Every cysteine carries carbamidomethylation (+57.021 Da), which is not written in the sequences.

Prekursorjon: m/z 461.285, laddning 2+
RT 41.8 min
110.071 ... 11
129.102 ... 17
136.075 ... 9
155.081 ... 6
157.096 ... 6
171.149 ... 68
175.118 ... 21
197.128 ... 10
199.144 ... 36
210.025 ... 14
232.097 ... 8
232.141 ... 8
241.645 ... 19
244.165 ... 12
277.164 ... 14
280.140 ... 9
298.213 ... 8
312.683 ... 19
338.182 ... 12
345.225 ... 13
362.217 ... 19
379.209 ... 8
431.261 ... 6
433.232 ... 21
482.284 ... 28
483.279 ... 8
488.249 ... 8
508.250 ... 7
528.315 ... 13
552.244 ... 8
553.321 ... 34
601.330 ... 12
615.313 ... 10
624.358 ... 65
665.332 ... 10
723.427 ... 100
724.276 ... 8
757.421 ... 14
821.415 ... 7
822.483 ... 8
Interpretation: VVVAAHLGR
Confidence: 99%
Monoisotopic mass: 920.5556 Da
Intensity explained: 67%
Backbone bonds with an ion: 7 of 8
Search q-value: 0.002
Protein match: Phosphoglycerate kinase (pgk, P9WID1)
Position in protein: 58-66
Peak annotations:
110.071 ... 11 (imm. H)
129.102 ... 17 (?)
136.075 ... 9 (?)
155.081 ... 6 (?)
157.096 ... 6 (?)
171.149 ... 68 (a2)
175.118 ... 21 (y1)
197.128 ... 10 (?)
199.144 ... 36 (b2)
210.025 ... 14 (?)
232.097 ... 8 (?)
232.141 ... 8 (y2)
241.645 ... 19 (y4++)
244.165 ... 12 (?)
277.164 ... 14 (y5++)
280.140 ... 9 (int AAH)
298.213 ... 8 (b3)
312.683 ... 19 (y6++)
338.182 ... 12 (?)
345.225 ... 13 (y3)
362.217 ... 19 (y7++)
379.209 ... 8 (int VAAH)
431.261 ... 6 (?)
433.232 ... 21 (?)
482.284 ... 28 (y4)
483.279 ... 8 (?)
488.249 ... 8 (?)
508.250 ... 7 (?)
528.315 ... 13 (?)
552.244 ... 8 (?)
553.321 ... 34 (y5)
601.330 ... 12 (?)
615.313 ... 10 (?)
624.358 ... 65 (y6)
665.332 ... 10 (?)
723.427 ... 100 (y7)
724.276 ... 8 (?)
757.421 ... 14 (?)
821.415 ... 7 (?)
822.483 ... 8 (?)

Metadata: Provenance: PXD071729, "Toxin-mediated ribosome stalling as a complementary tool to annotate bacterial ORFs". organism=Mycobacterium tuberculosis H37Rv. Cleavage enzyme: trypsin. Instrument = Orbitrap Eclipse.